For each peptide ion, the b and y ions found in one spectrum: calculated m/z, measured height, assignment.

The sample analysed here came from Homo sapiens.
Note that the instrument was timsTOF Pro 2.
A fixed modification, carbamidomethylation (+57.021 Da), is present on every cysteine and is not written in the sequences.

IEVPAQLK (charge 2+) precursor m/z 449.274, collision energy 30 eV
(556.345,100) (y5)
(655.414,76) (y6)
(638.351,49) (b6)
(243.134,48) (b2)
(784.456,34) (y7)
(342.202,32) (b3)
(459.293,30) (y4)

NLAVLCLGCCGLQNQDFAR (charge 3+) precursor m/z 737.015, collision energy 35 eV
(439.709,100) (y7++)
(228.134,80) (b2)
(604.777,72) (y10++)
(496.251,68) (y8++)
(511.324,63) (b5)
(1208.548,49) (y10)
(750.353,48) (y6)
(508.251,44) (y4)
(878.411,39) (y7)
(671.354,30) (b6)
(636.310,18) (y5)

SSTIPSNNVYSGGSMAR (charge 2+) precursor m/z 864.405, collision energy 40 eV
(578.271,100) (y6)
(801.374,78) (b8)
(1150.537,54) (b11)
(828.367,53) (y8)
(1041.478,52) (y10)
(900.442,51) (b9)
(389.203,49) (b4)
(1339.606,48) (y13)
(665.304,48) (y7)

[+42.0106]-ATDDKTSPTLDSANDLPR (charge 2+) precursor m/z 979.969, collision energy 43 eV
(772.395,100) (y7)
(1198.606,99) (y11)
(385.256,84) (y3)
(674.299,71) (b6)
(685.363,69) (y6)
(761.331,51) (b7)
(500.283,26) (y4)
(1072.516,11) (b10)

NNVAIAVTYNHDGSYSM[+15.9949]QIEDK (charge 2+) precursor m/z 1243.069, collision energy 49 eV
(391.182,100) (y3)
(779.360,98) (y6)
(512.283,68) (b5)
(1619.745,62) (b15)
(1539.638,48) (y13)

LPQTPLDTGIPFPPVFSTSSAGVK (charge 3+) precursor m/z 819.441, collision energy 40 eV
(588.817,100) (y12++)
(1036.567,73) (b10)
(923.483,32) (b9)
(540.290,31) (y11++)
(1079.573,29) (y11)
(883.452,27) (y9)
(461.272,25) (y5)
(736.384,24) (y8)
(537.303,23) (b5)
(710.877,23) (y14++)
(650.387,22) (b6)
(440.250,22) (b4)
(866.462,20) (b8)
(1133.620,19) (b11)
(765.414,16) (b7)
(1176.626,16) (y12)
(982.520,11) (y10)
(1280.688,2) (b12)

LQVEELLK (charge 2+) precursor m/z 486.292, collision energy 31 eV
(730.435,100) (y6)
(631.366,26) (y5)
(373.281,23) (y3)
(242.150,20) (b2)
(858.493,18) (y7)
(260.197,17) (y2)
(502.324,17) (y4)
(712.388,16) (b6)
(341.218,16) (b3)
(599.304,12) (b5)

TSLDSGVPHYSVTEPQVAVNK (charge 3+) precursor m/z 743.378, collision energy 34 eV
(862.952,100) (y16++)
(1020.523,98) (y19++)
(417.198,74) (b4)
(622.301,74) (b12++)
(737.346,66) (b14++)
(672.825,65) (b13++)
(378.224,63) (y7++)
(963.981,62) (y18++)
(834.441,60) (y15++)
(757.373,59) (b8)
(784.907,55) (y14++)
(658.388,51) (y6)
(660.320,50) (b7)
(572.767,46) (b11++)
(1064.039,43) (y20++)
(431.261,43) (y4)
(504.230,40) (b5)
(985.531,37) (y9)
(899.436,36) (b17++)
(906.468,31) (y17++)
(1084.600,30) (y10)
(530.330,28) (y5)
(1057.495,27) (b10)
(934.955,27) (b18++)
(755.441,22) (y7)
(884.484,18) (y8)

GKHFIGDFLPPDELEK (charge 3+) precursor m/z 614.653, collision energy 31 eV
(451.730,100) (b8++)
(508.272,95) (b9++)
(827.415,79) (y7)
(902.452,76) (b8)
(605.324,58) (b11++)
(1015.536,43) (b9)
(730.362,22) (y6)
(414.211,18) (y7++)

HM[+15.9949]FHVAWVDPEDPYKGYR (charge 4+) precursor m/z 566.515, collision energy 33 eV
(562.772,100) (y9++)
(334.652,88) (b5++)
(783.415,76) (y6)
(395.204,62) (y3)
(762.859,61) (y12++)
(392.211,61) (y6++)
(569.229,60) (b4)
(686.362,47) (y5)
(370.171,46) (b6++)
(620.286,42) (y10++)
(463.211,41) (b7++)
(570.258,40) (b9++)
(449.725,39) (y7++)
(618.785,36) (b10++)
(285.118,35) (b4++)
(514.246,31) (y8++)
(683.306,29) (b11++)
(925.414,27) (b7)
(523.299,26) (y4)
(432.170,25) (b3)
(669.820,25) (y11++)
(1027.484,24) (y8)
(1338.632,23) (y11)
(512.745,23) (b8++)
(798.378,22) (y13++)
(739.334,21) (b6)
(1124.537,20) (y9)
(285.102,19) (b2)
(898.442,14) (y7)
(789.346,12) (b13++)
(1239.564,9) (y10)
(668.297,8) (b5)

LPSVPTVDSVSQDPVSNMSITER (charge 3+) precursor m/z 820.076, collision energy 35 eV
(567.285,100) (y10++)
(694.413,92) (b7)
(937.441,92) (y8)
(605.325,83) (y5)
(624.798,74) (y11++)
(688.827,62) (y12++)
(405.209,55) (y3)
(595.345,53) (b6)
(736.366,53) (y6)
(995.541,51) (b10)
(732.343,50) (y13++)
(494.297,49) (b5)
(1124.542,47) (y21++)
(1031.491,45) (y19++)
(1210.631,41) (b12)
(518.293,40) (y4)
(1248.589,38) (y11)
(809.440,36) (b8)
(896.472,33) (b9)
(1325.658,31) (b13)
(850.409,29) (y7)
(1082.573,28) (b11)
(397.245,25) (b4)
(1036.509,25) (y9)
(1133.562,23) (y10)
(1463.679,19) (y13)

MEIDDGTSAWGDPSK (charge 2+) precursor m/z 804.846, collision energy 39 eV
(503.246,100) (y5)
(1235.517,82) (y12)
(331.198,81) (y3)
(489.201,80) (b4)
(689.325,78) (y6)
(374.174,64) (b3)
(1005.464,49) (y10)
(847.394,29) (y8)
(849.329,26) (b8)

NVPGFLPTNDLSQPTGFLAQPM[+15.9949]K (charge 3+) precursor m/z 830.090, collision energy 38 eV
(391.201,100) (y3)
(628.345,92) (b6)
(1138.075,66) (y21++)
(515.261,51) (b5)
(907.471,49) (y8)
(553.289,47) (y10++)
(1105.571,44) (y10)
(703.381,41) (y6)
(590.297,32) (y5)
(1008.518,28) (y9)
(519.260,28) (y4)
(1233.630,27) (y11)